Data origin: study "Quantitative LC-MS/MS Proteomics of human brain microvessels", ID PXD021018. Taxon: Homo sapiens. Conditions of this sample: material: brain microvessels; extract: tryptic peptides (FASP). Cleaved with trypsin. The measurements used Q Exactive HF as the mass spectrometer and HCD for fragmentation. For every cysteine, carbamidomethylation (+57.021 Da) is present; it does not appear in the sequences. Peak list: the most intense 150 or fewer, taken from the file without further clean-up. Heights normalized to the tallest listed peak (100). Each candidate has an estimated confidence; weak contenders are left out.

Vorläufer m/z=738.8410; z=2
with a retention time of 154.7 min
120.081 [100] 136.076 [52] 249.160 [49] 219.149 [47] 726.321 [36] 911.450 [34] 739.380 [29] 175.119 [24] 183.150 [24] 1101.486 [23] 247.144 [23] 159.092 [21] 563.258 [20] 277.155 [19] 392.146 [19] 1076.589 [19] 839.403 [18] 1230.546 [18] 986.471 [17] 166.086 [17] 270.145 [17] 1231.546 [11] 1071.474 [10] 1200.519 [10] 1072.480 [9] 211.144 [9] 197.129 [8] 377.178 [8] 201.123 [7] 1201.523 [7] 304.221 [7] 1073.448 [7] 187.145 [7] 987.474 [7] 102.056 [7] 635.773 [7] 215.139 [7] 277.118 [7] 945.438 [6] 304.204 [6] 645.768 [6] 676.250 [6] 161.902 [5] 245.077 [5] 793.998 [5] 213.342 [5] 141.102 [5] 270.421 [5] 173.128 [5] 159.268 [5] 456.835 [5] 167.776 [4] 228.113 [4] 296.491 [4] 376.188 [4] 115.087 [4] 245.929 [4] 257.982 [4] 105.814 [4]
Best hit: VFEDFIYWSDR, confident
PTMs: none | Molecular formula: C71H93N15O20 | Calculated monoisotopic mass: 1475.6721 Da | Matched intensity: 62% | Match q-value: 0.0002 | Organism: Homo sapiens | Peptide ends: one end was not made by the enzyme | Order taken from the database: V1-F2, S9-D10
Assignments: 120.081: imm F; 136.076: imm Y; 249.160: IY-CO internal; 219.149: a2+; 726.321: y5+; 175.119: y1+; 1101.486: y8+; 247.144: b2+; 159.092: imm W; 563.258: y4+; 277.155: IY internal; 392.146: FED internal; 839.403: y6+; 1230.546: y9+; 986.471: y7+; 1231.546: y9+ isotope; 377.178: y3+; 987.474: y7+ isotope; 102.056: imm E; 277.118: FE internal; 245.077: ED internal; 376.188: b3+